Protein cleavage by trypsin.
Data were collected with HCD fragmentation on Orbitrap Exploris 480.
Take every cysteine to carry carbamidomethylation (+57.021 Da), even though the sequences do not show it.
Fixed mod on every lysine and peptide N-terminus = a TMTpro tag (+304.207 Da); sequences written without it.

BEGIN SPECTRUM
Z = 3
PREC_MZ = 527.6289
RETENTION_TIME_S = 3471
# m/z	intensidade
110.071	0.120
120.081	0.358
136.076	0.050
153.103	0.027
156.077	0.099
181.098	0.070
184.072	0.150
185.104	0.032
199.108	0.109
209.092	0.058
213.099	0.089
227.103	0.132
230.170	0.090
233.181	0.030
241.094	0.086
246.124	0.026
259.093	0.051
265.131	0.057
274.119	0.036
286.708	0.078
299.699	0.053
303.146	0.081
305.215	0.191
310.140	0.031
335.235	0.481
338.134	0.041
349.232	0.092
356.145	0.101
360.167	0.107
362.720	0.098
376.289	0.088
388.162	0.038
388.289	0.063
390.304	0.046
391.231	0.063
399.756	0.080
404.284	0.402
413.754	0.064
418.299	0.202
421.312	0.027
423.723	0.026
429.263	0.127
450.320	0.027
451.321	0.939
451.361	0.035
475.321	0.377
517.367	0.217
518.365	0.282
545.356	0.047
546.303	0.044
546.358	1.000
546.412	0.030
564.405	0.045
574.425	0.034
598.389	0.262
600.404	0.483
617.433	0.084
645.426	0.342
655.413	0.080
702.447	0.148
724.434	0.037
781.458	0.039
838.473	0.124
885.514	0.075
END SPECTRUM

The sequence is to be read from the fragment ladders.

The precursor ion at m/z 527.6289 carries charge 3+, so its neutral mass is 1579.865 Da.

Stepping through the y ions from the C-terminus, beginning from water plus a proton (19.018):
y1 451.321: +432.303 = K(+304.21)
y2 598.389: +147.068 = F
y3 655.413: +57.024 = G
Whole peptide (MH+) minus the last y ion: 925.46 = a gap of unknown composition

b series, read from the N-terminus, beginning at a proton (1.007):
b1 418.299: +417.292 = L/I with the terminal +304.21
b2 475.321: +57.022 = G
b3 546.358: +71.037 = A
b4 645.426: +99.068 = V
b5 702.447: +57.021 = G

b 702.447 plus y 655.413 differs from the neutral mass plus two protons by 224.02 = a gap of unknown composition

These singly charged ions give only part of the sequence: LGAVG[224.02]GFK. L is written for L/I.

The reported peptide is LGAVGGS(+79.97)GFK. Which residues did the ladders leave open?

GS(+79.97) weighs 224.020, for the gap of 224.02.
The whole peptide comes to 1579.862 Da, against 1579.865 measured.

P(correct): 99%
Peak identities:
imm(F) 120.08
y2++ 299.70
cleaved tag 305.22
y4-H3PO4++ 362.72
a1 390.30
y5-H3PO4++ 391.23
b1 418.30
y1 451.32
b2 475.32
a3 518.37
b3 546.36
y2 598.39
a4 617.43
b4 645.43
y3 655.41
b5 702.45
y4-H3PO4 724.43
y5-H3PO4 781.46
y6-H3PO4 838.47
b8-H3PO4 885.51